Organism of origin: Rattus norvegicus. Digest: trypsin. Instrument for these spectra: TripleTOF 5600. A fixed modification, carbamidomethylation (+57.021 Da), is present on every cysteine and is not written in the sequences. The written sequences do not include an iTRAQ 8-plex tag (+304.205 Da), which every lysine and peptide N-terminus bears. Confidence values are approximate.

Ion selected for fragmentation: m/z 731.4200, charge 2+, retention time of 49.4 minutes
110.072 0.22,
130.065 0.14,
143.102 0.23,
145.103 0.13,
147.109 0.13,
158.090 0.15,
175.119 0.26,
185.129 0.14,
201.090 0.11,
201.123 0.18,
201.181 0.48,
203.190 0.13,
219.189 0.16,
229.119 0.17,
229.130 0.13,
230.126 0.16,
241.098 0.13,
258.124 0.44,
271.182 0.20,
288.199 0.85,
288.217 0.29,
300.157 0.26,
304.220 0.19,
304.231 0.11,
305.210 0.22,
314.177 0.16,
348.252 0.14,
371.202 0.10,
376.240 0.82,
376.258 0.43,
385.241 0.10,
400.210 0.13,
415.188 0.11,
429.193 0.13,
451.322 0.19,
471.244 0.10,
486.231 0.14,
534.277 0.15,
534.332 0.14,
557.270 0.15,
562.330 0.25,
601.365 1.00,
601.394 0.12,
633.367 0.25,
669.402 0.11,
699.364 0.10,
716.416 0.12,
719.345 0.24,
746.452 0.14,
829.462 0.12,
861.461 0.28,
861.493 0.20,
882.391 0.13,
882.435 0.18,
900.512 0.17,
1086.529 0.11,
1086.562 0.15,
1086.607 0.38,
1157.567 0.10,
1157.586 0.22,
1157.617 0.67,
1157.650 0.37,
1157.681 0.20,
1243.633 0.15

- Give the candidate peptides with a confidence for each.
  AWALDIAELR
Certainty: 0.99

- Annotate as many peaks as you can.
  175.119 y1 +R, 288.199 y2 +L, 601.365 y5 +IAE, 829.462 y7 +LD, 900.512 y8 +A, 1086.607 y9 +W, 562.330 b2 +AW, 633.367 b3 +A, 746.452 b4 +L, 861.493 b5 +D, 158.090 y1-NH3, 271.182 y2-NH3, 699.364 y6-NH3, 348.252 a1, 534.332 a2, 300.157 int(ALD), 305.210 intact tag

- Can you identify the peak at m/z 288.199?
  mz=288.199; ion=y2; description=the last 2 residues (LR), charge 1+

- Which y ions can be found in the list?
  y1, y2, y5, y7, y8 and y9.

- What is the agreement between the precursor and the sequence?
  Calculated m/z: 731.4220; error: -2.7 ppm.

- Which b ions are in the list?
  b2, b3, b4 and b5.